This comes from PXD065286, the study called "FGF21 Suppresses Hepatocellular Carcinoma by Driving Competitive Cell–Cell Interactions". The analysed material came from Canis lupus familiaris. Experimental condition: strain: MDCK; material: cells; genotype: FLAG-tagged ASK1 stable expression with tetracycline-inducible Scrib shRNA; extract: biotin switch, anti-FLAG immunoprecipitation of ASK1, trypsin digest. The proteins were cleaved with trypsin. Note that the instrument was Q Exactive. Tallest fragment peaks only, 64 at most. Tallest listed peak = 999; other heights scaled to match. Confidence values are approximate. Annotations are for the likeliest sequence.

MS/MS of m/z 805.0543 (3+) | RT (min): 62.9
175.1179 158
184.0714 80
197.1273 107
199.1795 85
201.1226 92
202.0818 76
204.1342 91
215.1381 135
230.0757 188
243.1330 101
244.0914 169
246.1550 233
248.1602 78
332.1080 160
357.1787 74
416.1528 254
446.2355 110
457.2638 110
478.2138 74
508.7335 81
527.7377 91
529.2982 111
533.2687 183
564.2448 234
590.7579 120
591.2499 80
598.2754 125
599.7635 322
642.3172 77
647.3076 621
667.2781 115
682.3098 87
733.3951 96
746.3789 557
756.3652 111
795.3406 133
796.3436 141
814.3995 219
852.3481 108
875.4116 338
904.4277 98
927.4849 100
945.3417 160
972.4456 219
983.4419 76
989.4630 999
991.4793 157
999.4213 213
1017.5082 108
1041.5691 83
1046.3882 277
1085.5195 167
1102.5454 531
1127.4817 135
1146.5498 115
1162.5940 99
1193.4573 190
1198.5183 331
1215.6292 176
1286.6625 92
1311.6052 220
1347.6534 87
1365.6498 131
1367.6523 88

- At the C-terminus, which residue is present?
  Arginine, symbol R.

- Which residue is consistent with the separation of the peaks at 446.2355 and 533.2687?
  Observed difference: 87.0332. Matching residue: serine (S). Residue mass: 87.0320.

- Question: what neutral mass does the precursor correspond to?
  2412.141 Da; that is (m/z − 1.00728) times 3.

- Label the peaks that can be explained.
  y9 = 989.4630 | y6 = 647.3076 | y7 = 746.3789 | y10 = 1102.5454 | y8 = 875.4116 | b13 = 1198.5183 | b13²⁺ = 599.7635 | b12²⁺ = 564.2448 | y2 = 246.1550 | b14 = 1311.6052 | b11 = 999.4213 | int(GGD) = 230.0757 | y5 = 533.2687 | y11 = 1215.6292 | int(NE) = 244.0914 | y10-NH3 = 1085.5195 | y1 = 175.1179 | b12 = 1127.4817 | b9 = 795.3406 | b13-H2O²⁺ = 590.7579 | b8 = 667.2781 | y4 = 446.2355 | b10 = 852.3481 | y12 = 1286.6625 | b3-H2O = 184.0714 | b13-NH3²⁺ = 591.2499 | b3 = 202.0818 | int(LNE) = 357.1787

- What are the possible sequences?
  SGGGGDVHQGFQALLNEVNSAEAR (confidence 99%)

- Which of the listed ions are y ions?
  y1, y2, y4, y5, y6, y7, y8, y9, y10, y11 and y12.

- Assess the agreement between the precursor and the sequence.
  Referenced to the computed m/z of 805.0545, the error is -0.3 ppm.